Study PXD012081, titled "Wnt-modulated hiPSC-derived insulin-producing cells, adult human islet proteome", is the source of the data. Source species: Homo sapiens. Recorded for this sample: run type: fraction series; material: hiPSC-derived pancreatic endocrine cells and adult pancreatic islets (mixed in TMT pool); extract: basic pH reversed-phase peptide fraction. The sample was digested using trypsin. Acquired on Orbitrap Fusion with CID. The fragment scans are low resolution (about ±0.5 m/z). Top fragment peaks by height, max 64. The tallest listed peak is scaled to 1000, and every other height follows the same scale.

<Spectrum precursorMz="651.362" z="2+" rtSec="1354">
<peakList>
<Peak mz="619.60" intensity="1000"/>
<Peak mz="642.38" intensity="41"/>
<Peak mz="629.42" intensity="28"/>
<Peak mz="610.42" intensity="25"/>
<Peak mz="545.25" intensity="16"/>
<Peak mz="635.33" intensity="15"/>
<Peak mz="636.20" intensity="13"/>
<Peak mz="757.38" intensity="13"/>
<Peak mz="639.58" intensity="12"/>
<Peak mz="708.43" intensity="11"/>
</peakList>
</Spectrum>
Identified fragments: 642.38 [precursor-H2O++]
Top hit: [TMT6plex]-SVEYAM[Oxidation]K[TMT6plex]
Estimated confidence: 0.90
PTMs: a TMT 6/10/11-plex tag on the N-terminus, oxidation on M6 and a TMT 6/10/11-plex tag on K7; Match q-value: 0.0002; Protein's organism: Homo sapiens; Observed mass: 1300.709 Da